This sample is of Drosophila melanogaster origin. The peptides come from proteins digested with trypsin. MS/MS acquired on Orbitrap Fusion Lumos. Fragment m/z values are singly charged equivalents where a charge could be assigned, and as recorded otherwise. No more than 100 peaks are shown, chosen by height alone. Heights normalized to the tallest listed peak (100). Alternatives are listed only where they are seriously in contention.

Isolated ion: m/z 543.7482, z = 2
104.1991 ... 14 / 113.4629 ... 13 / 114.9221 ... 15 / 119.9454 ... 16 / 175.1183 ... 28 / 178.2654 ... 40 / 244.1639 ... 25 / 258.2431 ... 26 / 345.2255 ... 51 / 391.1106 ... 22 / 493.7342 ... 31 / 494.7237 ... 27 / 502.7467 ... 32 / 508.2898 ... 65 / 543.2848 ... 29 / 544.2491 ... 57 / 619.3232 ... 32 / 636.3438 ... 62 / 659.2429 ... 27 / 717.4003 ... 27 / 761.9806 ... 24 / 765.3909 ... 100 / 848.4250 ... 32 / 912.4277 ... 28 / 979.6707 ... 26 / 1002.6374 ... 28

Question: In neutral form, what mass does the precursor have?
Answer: A neutral mass of 1085.482 Da follows from (m/z − 1.00728) × 2.

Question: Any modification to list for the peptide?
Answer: Yes. Modification list: oxidation on M3.

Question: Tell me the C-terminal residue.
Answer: Arginine, R.

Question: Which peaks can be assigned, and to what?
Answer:
| m/z | ion |
|---|---|
| 175.1183 | y1 |
| 345.2255 | y3 |
| 508.2898 | y4 |
| 619.3232 | y5-NH3 |
| 636.3438 | y5 |
| 765.3909 | y6 |
| 848.4250 | y7-CH4SO |
| 912.4277 | y7 |

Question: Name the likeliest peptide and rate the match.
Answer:
1) SSM[Oxidation]EQYGIR [0.99]

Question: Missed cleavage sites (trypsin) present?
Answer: Missed sites: 0.

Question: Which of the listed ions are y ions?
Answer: y1, y3, y4, y5, y6 and y7.

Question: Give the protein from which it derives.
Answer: Arouser, isoform A (aru, Q8IPW1), residues 280 to 288; the same sequence is also encoded elsewhere (other genes: 1).

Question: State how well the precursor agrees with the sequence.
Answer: The calculated m/z comes out at 543.7479, for an error of +0.6 ppm.